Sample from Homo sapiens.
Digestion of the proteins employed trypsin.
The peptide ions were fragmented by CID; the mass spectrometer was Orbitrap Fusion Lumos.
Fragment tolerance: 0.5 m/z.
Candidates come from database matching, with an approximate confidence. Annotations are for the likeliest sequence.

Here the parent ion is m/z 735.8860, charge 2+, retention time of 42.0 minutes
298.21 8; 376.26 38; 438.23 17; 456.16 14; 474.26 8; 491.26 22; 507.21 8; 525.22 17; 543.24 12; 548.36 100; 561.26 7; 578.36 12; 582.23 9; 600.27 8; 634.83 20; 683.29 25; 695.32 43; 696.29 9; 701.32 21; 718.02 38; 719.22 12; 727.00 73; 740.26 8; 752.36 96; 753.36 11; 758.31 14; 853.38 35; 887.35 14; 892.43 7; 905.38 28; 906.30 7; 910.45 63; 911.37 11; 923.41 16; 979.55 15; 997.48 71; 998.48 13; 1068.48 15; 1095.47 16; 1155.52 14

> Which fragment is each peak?
* 376.26 = y(1)+
* 491.26 = y(2)+
* 548.36 = y(3)+
* 695.32 = y(4)+
* 752.36 = y(5)+
* 853.38 = y(6)+
* 910.45 = y(7)+
* 997.48 = y(8)+
* 1068.48 = y(9)+
* 1155.52 = y(10)+
* 578.36 = y(10)++
* 634.83 = y(11)++
* 561.26 = b(6)+
* 923.41 = b(10)+
* 1095.47 = b(12)+
* 892.43 = y(7)-H2O+
* 979.55 = y(8)-H2O+
* 298.21 = b(3)-H2O+
* 456.16 = b(5)-H2O+
* 543.24 = b(6)-H2O+
* 600.27 = b(7)-H2O+
* 701.32 = b(8)-H2O+
* 758.31 = b(9)-H2O+
* 905.38 = b(10)-H2O+
* 727.00 = precursor-H2O++
* 696.29 = y(4)+ isotope
* 753.36 = y(5)+ isotope
* 906.30 = b(10)-H2O+ isotope
* 911.37 = y(7)+ isotope
* 998.48 = y(8)+ isotope

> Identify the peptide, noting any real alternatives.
{"TTLSASGTGFGDK[+229.1629]": "99%"}